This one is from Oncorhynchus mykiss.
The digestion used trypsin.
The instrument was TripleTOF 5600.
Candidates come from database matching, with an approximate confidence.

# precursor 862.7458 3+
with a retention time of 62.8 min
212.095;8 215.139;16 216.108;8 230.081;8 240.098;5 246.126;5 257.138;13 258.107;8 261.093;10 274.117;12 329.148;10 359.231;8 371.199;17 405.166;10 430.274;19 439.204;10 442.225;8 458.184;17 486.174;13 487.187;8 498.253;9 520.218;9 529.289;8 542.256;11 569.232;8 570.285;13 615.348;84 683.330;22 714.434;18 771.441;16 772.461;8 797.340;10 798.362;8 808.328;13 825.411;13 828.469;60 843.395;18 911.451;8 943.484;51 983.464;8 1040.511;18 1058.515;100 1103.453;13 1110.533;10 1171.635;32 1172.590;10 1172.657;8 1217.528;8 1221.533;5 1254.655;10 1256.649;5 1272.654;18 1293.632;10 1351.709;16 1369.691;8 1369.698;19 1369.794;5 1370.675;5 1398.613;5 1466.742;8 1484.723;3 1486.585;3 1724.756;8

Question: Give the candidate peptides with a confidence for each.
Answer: IEQAQSWMENPTIDDGGVGQAAIR (confidence 99%)

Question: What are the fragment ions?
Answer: y11 at 1058.515 | y6 at 615.348 | y9 at 828.469 | y10 at 943.484 | y14 at 1369.698 | y4 at 430.274 | y13 at 1272.654 | y11-H2O at 1040.511 | y7 at 714.434 | b7 at 843.395 | b3 at 371.199 | y8 at 771.441 | a2 at 215.139 | y14-H2O at 1351.709 | b5 at 570.285 | SW internal at 274.117 | y13-H2O at 1254.655 | y3 at 359.231 | b4 at 442.225 | y15-NH3 at 1466.742 | b10 at 1217.528 | EQ internal at 258.107 | EQ-H2O internal at 240.098 | b12-NH3 at 1398.613

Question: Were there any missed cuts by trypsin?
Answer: There are none.